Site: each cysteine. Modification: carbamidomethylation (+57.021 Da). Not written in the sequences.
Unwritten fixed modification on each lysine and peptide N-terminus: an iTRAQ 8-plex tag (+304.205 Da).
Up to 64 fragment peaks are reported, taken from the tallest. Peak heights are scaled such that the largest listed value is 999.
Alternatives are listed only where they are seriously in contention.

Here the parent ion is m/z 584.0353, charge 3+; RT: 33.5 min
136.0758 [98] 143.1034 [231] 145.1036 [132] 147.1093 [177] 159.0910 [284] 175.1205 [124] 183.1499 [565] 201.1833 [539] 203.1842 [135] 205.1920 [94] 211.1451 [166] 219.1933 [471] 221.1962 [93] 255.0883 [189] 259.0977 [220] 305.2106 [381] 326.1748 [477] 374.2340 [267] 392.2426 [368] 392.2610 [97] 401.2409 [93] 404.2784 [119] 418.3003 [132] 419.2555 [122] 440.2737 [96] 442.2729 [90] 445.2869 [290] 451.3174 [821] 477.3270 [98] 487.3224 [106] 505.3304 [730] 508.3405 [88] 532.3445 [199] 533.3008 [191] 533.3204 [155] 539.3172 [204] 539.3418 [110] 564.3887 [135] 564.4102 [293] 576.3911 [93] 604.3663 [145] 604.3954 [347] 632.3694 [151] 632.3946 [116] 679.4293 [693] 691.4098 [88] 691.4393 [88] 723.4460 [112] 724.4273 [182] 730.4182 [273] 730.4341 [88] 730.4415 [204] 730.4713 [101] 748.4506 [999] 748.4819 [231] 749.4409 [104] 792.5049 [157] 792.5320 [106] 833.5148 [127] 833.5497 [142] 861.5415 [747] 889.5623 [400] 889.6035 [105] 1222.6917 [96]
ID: SLVSGLPIDLK
Certainty: high, 99%
Competing matches: none
Modified residues: only the fixed ones
Elemental formula: C66[13C]14H140N18[15N]2O22
Bonds covered: 10 of 10
Measured neutral mass: 1749.084 Da
Peak labels:
* 451.3174 = y1+
* 564.4102 = y2+
* 679.4293 = y3+
* 792.5049 = y4+
* 889.5623 = y5+
* 445.2869 = y5++
* 392.2426 = b1+
* 505.3304 = b2+
* 604.3954 = b3+
* 691.4393 = b4+
* 748.4506 = b5+
* 861.5415 = b6+
* 487.3224 = b2-H2O+
* 730.4415 = b5-H2O+
* 477.3270 = a2+
* 576.3911 = a3+
* 183.1499 = LP-CO internal
* 211.1451 = LP internal
* 305.2106 = tag ion

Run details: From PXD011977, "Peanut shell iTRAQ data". The sample was obtained from Arachis hypogaea. Sample details: run type: fraction series; material: shell; extract: high-pH reversed-phase peptide fraction; itraq channels: mixed treatment conditions. The proteins underwent trypsin digestion. The experiment used TripleTOF 5600 as its mass spectrometer.